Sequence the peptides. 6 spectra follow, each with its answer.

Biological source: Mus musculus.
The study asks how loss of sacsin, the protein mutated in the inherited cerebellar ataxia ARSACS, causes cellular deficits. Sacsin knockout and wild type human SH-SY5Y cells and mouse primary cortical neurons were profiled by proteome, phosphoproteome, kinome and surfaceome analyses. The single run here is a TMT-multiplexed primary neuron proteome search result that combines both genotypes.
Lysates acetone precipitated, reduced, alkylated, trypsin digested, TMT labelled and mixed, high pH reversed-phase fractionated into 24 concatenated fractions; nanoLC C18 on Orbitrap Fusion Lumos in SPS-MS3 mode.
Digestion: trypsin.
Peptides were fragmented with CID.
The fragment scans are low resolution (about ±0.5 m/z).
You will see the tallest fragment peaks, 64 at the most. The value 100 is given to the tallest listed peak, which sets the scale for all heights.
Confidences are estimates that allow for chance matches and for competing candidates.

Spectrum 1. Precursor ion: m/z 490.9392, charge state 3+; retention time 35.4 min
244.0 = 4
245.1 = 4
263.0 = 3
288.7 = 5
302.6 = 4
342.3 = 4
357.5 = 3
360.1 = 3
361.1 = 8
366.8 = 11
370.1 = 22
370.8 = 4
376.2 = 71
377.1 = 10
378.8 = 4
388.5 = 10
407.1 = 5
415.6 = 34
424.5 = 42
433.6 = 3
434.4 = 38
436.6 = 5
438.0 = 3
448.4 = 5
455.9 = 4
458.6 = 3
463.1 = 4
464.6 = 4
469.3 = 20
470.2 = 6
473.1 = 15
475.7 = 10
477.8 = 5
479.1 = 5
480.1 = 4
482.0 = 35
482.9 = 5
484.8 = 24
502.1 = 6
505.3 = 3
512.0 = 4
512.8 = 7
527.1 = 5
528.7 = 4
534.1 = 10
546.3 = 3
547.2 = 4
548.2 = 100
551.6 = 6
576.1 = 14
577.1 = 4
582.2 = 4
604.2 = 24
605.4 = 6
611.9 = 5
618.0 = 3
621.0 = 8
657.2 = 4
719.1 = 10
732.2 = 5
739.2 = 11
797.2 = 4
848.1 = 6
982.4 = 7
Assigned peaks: 361.1: b4-H2O++, 366.8: y4++, 370.1: b4++, 376.2: y1+, 434.4: b5++, 448.4: y5++, 484.8: prec-H2O+++, 505.3: b2+, 576.1: b3+, 577.1: b3+ 13C, 604.2: y3+, 732.2: y4+, 739.2: b4+, 982.4: b6+
Best hit: (+229.16)-M(+15.99)QAYQDIK(+229.16)
Confidence: 99%

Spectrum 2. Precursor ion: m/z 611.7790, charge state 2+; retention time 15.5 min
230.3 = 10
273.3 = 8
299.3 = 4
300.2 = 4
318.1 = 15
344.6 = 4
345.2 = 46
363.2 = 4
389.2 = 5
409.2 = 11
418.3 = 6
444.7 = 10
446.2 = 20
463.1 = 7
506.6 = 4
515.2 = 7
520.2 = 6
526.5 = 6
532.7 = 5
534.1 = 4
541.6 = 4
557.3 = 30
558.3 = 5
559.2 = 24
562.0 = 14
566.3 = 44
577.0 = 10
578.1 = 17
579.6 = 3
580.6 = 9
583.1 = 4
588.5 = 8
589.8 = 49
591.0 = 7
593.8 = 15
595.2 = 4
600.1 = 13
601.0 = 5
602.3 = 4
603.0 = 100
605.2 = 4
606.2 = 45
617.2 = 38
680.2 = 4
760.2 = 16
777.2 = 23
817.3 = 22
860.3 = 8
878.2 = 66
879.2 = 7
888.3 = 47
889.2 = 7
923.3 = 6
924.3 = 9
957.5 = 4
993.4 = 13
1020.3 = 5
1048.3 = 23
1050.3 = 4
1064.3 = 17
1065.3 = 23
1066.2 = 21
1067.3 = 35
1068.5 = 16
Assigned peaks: 318.1: y2-NH3+, 345.2: b1+, 418.3: a2+, 446.2: b2+, 463.1: y4+, 520.2: y5+, 578.1: a3+, 600.1: y6-NH3+, 601.0: y6-NH3+ 13C, 603.0: prec-H2O++, 606.2: b3+, 617.2: y6+, 760.2: b5+ or y7-NH3+, 777.2: y7+, 817.3: b6+, 860.3: y8-H2O+ or a7+, 878.2: y8+, 879.2: y8+ 13C, 888.3: b7+, 889.2: b7+ 13C, 1020.3: a8+, 1048.3: b8+
Best hit: (+229.16)-DTC(+57.02)PGGAC(+57.02)R
Confidence: 99%

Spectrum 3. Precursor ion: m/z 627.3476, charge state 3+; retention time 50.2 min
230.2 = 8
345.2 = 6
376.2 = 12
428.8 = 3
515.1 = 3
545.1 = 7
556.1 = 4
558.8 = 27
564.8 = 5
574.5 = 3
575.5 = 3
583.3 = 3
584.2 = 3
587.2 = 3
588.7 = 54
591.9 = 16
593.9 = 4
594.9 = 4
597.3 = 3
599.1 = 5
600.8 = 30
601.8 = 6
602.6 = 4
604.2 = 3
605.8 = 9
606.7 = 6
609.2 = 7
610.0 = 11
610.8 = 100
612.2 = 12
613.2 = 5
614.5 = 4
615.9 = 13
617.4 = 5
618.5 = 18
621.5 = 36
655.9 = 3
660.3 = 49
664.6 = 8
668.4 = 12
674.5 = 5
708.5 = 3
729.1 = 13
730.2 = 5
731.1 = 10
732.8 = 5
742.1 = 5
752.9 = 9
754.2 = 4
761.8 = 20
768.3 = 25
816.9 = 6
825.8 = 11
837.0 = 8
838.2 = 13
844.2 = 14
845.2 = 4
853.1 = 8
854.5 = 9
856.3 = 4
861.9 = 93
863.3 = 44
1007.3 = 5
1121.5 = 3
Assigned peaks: 345.2: b1+, 376.2: y1+, 545.1: b3+, 575.5: y7++, 610.8: y8++, 621.5: prec-H2O+++, 660.3: b4+, 668.4: y9++, 731.1: b5+, 732.8: y10++, 752.9: b11++, 768.3: y11++, 844.2: b6+, 845.2: b6+ 13C, 1007.3: b7+, 1121.5: b8+
Best hit: (+229.16)-DAEDALYNLNRK(+229.16)
Confidence: 99%

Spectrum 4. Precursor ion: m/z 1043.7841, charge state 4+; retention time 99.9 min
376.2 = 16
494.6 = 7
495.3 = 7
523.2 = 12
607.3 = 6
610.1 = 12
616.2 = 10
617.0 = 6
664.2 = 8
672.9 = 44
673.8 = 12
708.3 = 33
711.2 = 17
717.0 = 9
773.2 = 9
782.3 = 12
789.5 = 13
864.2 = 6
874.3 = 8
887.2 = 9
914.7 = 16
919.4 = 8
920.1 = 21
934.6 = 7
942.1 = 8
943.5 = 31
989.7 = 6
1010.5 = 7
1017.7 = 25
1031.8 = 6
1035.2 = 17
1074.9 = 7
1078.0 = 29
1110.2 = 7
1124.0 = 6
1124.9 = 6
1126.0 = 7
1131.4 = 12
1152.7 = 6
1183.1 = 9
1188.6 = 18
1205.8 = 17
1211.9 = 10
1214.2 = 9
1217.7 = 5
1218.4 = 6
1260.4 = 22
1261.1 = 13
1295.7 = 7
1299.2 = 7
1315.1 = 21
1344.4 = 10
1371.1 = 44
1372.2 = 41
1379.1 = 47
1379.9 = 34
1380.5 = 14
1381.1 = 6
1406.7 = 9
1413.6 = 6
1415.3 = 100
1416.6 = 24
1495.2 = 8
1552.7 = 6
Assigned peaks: 376.2: y1+, 523.2: y2+, 610.1: y3+, 616.2: b9++, 672.9: y9++ or b10++, 708.3: b11++, 711.2: y4+, 782.3: y5+, 887.2: b6+, 920.1: y21+++, 943.5: y22+++, 1315.1: b21++, 1344.4: y9+, 1371.1: b22++, 1379.1: y21++
Best hit: (+229.16)-AVTSWLTDQIAPAYWRPNSQILSC(+57.02)NQC(+57.02)ATSFK(+229.16)
Confidence: 90%

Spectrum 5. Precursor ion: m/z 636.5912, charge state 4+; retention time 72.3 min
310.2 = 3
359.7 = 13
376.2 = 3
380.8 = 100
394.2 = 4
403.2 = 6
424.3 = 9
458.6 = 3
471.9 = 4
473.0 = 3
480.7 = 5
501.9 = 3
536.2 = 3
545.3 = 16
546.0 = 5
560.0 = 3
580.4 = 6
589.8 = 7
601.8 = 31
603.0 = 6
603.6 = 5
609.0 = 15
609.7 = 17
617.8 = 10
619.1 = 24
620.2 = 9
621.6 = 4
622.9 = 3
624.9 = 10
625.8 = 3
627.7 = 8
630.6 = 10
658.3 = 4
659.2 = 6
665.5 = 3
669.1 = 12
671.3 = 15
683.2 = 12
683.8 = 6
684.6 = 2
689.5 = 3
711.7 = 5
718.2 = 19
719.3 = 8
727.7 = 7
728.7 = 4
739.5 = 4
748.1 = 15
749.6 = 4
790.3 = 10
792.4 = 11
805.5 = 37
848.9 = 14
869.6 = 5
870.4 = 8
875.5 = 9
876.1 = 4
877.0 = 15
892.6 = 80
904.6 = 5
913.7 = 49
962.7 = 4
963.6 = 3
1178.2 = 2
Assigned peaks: 359.7: b5++, 380.8: y4++, 424.3: y5++, 545.3: y7++, 589.8: b9++, 601.8: y8++, 619.1: b4+, 620.2: b4+ 13C, 671.3: b10++, 683.2: y9++, 718.2: b5+, 719.3: b5+ 13C, 727.7: b11++, 748.1: y10++, 792.4: b12++, 805.5: y11++, 848.9: b13++, 870.4: y12++, 892.6: b14++, 913.7: y13++, 962.7: y14++, 1178.2: b9+
Best hit: (+229.16)-GQGFVSEDEYLEISDIK(+229.16)R
Confidence: 99%

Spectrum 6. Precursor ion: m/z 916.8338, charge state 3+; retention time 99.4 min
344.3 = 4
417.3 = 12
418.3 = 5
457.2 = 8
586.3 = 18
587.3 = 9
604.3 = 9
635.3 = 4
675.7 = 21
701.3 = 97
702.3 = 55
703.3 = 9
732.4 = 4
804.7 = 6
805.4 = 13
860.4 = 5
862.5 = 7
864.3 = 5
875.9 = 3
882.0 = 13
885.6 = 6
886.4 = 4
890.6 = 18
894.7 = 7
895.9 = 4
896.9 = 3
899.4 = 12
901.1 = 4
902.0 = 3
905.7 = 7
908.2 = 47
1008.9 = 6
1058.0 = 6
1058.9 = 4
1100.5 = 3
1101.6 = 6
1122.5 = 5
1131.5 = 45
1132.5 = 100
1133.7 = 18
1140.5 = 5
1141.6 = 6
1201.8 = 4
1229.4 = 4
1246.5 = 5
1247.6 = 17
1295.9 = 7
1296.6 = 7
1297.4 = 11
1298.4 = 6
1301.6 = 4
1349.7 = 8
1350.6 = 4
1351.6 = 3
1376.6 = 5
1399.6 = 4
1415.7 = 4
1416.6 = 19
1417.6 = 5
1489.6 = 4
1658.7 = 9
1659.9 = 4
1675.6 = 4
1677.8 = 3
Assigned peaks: 635.3: b3+, 675.7: y7++, 732.4: y4+, 805.4: y9++, 1140.5: b7+, 1349.7: y7+, 1350.6: y7+ 13C, 1399.6: b9+
Best hit: (+229.16)-YLEVQYDC(+57.02)VPYK(+229.16)VEQK(+229.16)
Confidence: 90%